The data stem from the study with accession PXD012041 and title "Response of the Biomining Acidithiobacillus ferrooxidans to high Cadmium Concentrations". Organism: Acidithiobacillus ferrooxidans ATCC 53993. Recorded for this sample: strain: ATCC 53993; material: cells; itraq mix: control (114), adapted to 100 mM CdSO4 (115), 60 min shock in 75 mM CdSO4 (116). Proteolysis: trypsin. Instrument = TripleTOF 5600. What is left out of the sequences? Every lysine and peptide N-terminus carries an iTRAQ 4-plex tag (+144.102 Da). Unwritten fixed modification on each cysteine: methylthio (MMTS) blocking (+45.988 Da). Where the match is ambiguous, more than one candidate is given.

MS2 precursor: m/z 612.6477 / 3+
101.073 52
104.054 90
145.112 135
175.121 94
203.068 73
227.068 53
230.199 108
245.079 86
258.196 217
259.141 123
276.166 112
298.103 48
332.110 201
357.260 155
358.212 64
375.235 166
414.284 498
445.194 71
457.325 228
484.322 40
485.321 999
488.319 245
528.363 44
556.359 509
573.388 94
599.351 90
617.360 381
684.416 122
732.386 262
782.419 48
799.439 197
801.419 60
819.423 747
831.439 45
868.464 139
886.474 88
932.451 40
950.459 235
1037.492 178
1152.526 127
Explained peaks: imm. M at 104.054 | y1 at 175.121 | internal DS at 203.068 | a1 at 230.199 | b1 at 258.196 | y2-NH3 at 259.141 | y2 at 276.166 | internal SDE at 332.110 | b2 at 357.260 | y3-NH3 at 358.212 | y3 at 375.235 | b3 at 414.284 | internal SDEI at 445.194 | a4 at 457.325 | b4 at 485.321 | y4 at 488.319 | a5 at 528.363 | b5 at 556.359 | y5-H2O at 599.351 | y5 at 617.360 | b6 at 684.416 | y6 at 732.386 | b7-NH3 at 782.419 | b7 at 799.439 | y7-H2O at 801.419 | y7 at 819.423 | b8-H2O at 868.464 | b8 at 886.474 | y8-H2O at 932.451 | y8 at 950.459 | y9 at 1037.492 | y10 at 1152.526
Peptide: LVGAAQDSMSDEIVTR
Posterior probability: 99%
Mods: only the fixed ones | Calculated monoisotopic mass: 1834.9217 Da | Precursor mass error: -0.2 ppm | Share of listed intensity explained: 92% | Bond coverage: 15 of 15 | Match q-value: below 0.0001 | Organism: Acidithiobacillus ferrooxidans | Precursor neutral mass: 1834.921 Da | Order not fixed by the main ion series: none